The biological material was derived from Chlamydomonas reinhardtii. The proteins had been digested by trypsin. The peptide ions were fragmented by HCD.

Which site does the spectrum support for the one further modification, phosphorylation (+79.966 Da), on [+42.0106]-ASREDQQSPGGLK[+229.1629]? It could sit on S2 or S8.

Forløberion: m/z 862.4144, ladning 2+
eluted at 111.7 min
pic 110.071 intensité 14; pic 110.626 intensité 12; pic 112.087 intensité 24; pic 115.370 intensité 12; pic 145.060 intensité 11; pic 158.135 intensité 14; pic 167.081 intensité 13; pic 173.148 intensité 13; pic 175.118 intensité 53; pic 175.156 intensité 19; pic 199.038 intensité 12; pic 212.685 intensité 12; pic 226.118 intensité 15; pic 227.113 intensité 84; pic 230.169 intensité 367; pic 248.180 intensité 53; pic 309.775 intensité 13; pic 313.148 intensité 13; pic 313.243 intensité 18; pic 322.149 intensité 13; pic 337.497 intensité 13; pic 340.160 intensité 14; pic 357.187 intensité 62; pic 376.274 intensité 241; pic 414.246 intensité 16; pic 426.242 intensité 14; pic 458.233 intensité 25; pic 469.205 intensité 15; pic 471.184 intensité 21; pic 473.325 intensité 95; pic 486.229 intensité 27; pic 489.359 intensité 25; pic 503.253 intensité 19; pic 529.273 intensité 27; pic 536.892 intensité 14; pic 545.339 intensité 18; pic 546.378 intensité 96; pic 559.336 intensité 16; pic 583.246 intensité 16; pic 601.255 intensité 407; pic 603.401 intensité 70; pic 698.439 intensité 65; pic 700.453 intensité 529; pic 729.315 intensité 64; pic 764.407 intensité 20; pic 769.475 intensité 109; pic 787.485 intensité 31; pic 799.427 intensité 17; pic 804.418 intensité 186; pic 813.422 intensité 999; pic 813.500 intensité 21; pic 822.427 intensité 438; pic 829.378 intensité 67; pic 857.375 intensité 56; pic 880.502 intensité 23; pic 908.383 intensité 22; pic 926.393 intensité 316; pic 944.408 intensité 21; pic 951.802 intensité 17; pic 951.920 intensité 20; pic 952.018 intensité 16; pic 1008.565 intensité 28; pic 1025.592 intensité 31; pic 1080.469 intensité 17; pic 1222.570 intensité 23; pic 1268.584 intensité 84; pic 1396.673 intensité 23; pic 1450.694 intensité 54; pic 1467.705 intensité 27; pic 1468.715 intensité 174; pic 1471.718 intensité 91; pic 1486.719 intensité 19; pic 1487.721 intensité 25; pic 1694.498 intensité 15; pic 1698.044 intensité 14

[+42.0106]-ASREDQQS[+79.9663]PGGLK[+229.1629], with S8 as the site. Agreement with b3 at 357.187, b5 at 601.255 and b6 at 729.315 is found for S8 but not for S2.

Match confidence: confident, 99%
Ion assignments: 376.274 [y1], 489.359 [y2], 546.378 [y3], 603.401 [y4], 700.453 [y5], 357.187 [b3], 486.229 [b4], 601.255 [b5], 729.315 [b6], 857.375 [b7], 769.475 [y6-H3PO4], 1025.592 [y8-H3PO4], 340.160 [b3-NH3], 469.205 [b4-NH3], 583.246 [b5-H2O], 926.393 [b8-H3PO4], 1080.469 [b10-H3PO4], 458.233 [a4], 829.378 [a7], 813.422 [p-H3PO4²⁺], 112.087 [imm(R-NH3)], 230.169 [intact tag]